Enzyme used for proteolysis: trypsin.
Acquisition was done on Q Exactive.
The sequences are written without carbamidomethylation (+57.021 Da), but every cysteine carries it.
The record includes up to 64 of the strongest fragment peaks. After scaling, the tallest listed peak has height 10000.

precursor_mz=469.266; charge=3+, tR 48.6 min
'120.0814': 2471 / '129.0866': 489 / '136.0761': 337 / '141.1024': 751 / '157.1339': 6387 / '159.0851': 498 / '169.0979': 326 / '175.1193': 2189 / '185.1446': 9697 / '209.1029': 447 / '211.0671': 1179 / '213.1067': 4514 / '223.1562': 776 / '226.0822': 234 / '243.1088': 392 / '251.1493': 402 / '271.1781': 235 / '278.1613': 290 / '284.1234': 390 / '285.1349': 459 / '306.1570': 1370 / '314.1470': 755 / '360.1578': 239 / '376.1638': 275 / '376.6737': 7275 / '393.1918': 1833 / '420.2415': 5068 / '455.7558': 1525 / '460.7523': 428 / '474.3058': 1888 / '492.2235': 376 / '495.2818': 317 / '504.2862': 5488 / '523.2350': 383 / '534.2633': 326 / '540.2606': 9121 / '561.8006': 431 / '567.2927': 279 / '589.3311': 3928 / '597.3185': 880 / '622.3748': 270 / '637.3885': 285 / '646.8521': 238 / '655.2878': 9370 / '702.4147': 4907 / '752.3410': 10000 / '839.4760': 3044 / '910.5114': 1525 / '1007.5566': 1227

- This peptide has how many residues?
  A total of 13 residues.

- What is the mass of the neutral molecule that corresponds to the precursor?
  The neutral mass is 1404.776 Da, from (m/z − 1.00728) × 3.

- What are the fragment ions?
  y1 (175.1193) | y4 (474.3058) | y5 (589.3311) | y6 (702.4147) | y7 (839.4760) | y7^2+ (420.2415) | y8 (910.5114) | y8^2+ (455.7558) | y9 (1007.5566) | y9^2+ (504.2862) | y10^2+ (561.8006) | y11^2+ (597.3185) | y12^2+ (646.8521) | y2-NH3 (271.1781) | y9-H2O^2+ (495.2818) | int ADP (284.1234) | int PAH (306.1570)

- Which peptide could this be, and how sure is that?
  LVADPAHIDSVLR
Certainty: very strong
Apparently also in the isolation window: ALPDFSMR, 2+, precursor 468.74. Ions: y3 (393.1918) | y4 (540.2606) | y5 (655.2878) | y6 (752.3410)